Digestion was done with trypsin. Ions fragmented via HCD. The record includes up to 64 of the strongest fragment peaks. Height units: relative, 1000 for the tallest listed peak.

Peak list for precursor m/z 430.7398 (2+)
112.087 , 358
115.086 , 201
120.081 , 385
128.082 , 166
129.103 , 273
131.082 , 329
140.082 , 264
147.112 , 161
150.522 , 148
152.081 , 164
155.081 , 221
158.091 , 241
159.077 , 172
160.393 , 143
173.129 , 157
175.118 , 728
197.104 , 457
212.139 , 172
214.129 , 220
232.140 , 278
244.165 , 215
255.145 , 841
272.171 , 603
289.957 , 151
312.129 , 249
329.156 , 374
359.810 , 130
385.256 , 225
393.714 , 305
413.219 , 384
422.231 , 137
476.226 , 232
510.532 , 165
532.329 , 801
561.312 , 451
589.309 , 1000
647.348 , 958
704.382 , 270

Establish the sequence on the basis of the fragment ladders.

With a charge of 2+, the precursor at m/z 430.7398 amounts to 859.465 Da as a neutral molecule.

Start at 19.018 (water plus a proton) and follow the y series from the C-terminus:
y1 175.118: +156.100 = R
y2 272.171: +97.053 = P
y3 385.256: +113.085 = L/I
y4 532.329: +147.073 = F
y5 647.348: +115.019 = D
MH+ minus the last y ion: 213.12 = possibly G + R, or N + V (order not shown)

b ladder from the N-terminus, baseline proton = 1.007:
b2 214.129: +213.122 = possibly G + R, or N + V (order not shown)
b3 329.156: +115.027 = D
b4 476.226: +147.070 = F
b5 589.309: +113.083 = L/I
Delta (MH+ - H2O - last b): 253.15 = possibly P + R (order not shown)

So far the sequence reads [213.122 Da]DFLPR, with masses in place of the unread parts. L is written for L/I.

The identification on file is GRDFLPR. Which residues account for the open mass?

- GR: calculated 213.123, observed 213.122
The peptide's calculated mass is 859.466 Da.

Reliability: near certain
Fragment ions: 112.087 -> imm(R-NH3); 120.081 -> imm(F); 158.091 -> y1-NH3; 175.118 -> y1; 197.104 -> b2-NH3; 214.129 -> b2; 255.145 -> y2-NH3; 272.171 -> y2; 312.129 -> b3-NH3; 329.156 -> b3; 385.256 -> y3; 393.714 -> y6-NH3++; 422.231 -> p-NH3++; 476.226 -> b4; 532.329 -> y4; 561.312 -> a5; 589.309 -> b5; 647.348 -> y5